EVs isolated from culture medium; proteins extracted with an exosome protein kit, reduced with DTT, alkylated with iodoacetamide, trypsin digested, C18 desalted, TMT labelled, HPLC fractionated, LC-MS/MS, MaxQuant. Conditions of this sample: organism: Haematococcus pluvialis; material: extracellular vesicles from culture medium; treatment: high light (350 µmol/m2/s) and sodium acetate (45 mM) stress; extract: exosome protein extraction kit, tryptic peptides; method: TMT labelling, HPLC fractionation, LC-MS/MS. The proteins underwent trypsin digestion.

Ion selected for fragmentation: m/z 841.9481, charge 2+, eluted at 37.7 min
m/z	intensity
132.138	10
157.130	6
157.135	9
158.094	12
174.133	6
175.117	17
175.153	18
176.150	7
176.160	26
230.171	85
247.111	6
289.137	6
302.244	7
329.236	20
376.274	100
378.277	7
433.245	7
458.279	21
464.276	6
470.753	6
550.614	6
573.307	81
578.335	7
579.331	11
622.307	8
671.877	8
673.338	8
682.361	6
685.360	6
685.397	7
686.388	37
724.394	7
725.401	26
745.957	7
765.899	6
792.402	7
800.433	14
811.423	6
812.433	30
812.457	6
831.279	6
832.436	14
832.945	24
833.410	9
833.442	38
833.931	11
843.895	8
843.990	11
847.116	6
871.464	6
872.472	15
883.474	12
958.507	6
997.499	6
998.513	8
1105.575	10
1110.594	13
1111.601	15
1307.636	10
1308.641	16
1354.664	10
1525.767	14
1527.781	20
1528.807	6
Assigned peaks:
mz,ion
376.274,y1 +K[+229.1629]
578.335,y3 +SD
725.401,y4 +F
812.433,y5 +S
883.474,y6 +A
997.499,y7 +N
1110.594,y8 +L
1354.664,y10 +ED
329.236,b1 +[+229.1629]-V
458.279,b2 +E
573.307,b3 +D
686.388,b4 +L
800.433,b5 +N
871.464,b6 +A
958.507,b7 +S
1105.575,b8 +F
1307.636,b10 +SD
832.945,prec-18(2+)
833.442,prec-17(2+)
230.171,intact tag
1111.601,y8+i
Top candidate: [+229.1629]-VEDLNASFSDK[+229.1629]
P(correct): 99%
Modified residues: a TMT 6/10/11-plex tag on the N-terminus and a TMT 6/10/11-plex tag on K11 | Chemical formula: C68[13C]8H121N15[15N]2O25 | Monoisotopic mass: 1681.8929 Da | Bonds covered: 9 of 10 | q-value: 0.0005 | Order taken from the database: S9-D10